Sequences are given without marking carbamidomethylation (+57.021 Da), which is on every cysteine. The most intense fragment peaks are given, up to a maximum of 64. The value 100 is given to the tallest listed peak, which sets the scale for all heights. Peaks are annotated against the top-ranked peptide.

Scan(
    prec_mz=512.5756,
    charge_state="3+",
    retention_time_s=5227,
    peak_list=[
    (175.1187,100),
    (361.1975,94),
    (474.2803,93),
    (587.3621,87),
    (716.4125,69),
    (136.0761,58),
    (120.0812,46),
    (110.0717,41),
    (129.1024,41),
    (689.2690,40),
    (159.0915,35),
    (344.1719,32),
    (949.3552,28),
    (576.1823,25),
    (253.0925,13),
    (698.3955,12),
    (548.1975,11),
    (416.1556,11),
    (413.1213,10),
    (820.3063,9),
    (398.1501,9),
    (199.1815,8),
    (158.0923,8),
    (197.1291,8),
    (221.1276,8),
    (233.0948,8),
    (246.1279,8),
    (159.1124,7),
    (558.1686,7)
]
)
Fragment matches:
175.1187 y1 +R
361.1975 y2 +W
474.2803 y3 +L
587.3621 y4 +L
716.4125 y5 +E
416.1556 b3 +YDH
576.1823 b4 +C
689.2690 b5 +L
820.3063 b6 +M
949.3552 b7 +E
158.0923 y1-17
344.1719 y2-17
698.3955 y5-18
398.1501 b3-18
558.1686 b4-18
253.0925 int. DH
413.1213 int. DHC
110.0717 H immonium
136.0761 Y immonium
159.0915 W immonium
Putative peptide: YDHCLMELLWR (0.99)
Mods: only the fixed ones
Elemental formula: C69H102N18O18S2
Monoisotopic mass: 1534.7061 Da
Mass error: -0.7 ppm
Cleavages seen: 8 of 10
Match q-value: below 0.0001
Protein: Formyltetrahydrofolate deformylase (purU, A0ACD4B4R7)
Location: 100-110

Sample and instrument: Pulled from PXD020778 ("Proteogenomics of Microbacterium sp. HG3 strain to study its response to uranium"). In terms of species, the sample is from Microbacterium sp. Conditions of this sample: strain: HG3. Digestion enzyme: trypsin. Measured on Q Exactive HF.